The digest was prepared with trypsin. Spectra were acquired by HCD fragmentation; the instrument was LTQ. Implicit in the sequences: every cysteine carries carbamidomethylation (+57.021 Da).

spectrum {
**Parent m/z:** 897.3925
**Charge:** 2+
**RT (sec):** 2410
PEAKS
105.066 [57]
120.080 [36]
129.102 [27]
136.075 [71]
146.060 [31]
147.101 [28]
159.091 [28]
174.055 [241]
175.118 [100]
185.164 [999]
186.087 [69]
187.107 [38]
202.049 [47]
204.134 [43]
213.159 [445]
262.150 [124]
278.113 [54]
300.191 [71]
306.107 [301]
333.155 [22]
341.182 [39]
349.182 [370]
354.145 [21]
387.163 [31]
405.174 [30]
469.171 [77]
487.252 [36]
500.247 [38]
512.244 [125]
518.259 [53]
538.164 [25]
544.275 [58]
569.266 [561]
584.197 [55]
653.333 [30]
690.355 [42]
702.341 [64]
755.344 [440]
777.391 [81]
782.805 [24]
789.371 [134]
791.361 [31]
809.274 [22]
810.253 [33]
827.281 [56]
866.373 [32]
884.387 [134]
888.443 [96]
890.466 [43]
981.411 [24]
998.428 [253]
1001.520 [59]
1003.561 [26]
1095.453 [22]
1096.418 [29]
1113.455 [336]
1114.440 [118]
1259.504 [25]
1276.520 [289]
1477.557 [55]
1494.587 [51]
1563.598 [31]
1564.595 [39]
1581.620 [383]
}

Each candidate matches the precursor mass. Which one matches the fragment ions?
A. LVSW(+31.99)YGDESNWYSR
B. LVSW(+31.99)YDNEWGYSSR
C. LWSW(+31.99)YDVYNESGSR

LVSW(+31.99)YDNEWGYSSR, candidate B.

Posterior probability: 90%
Peak identities: imm Y 136.075 | imm W 159.091 | y1 175.118 | a2 185.164 | int(VS) 187.107 | b2 213.159 | y2 262.150 | int(SW(+31.99)-28) 278.113 | b3 300.191 | int(SW(+31.99)) 306.107 | y3 349.182 | int(VSW(+31.99)-18) 387.163 | int(VSW(+31.99)) 405.174 | int(SW(+31.99)Y) 469.171 | b4-18 500.247 | y4 512.244 | b4 518.259 | y5 569.266 | int(SW(+31.99)YD) 584.197 | y6 755.344 | y12-17^2 782.805 | y7-18 866.373 | y7 884.387 | y8-17 981.411 | y8 998.428 | y9-18 1095.453 | y9 1113.455 | y10-17 1259.504 | y10 1276.520 | y11-17 1477.557 | y11 1494.587 | y12-18 1563.598 | y12-17 1564.595 | y12 1581.620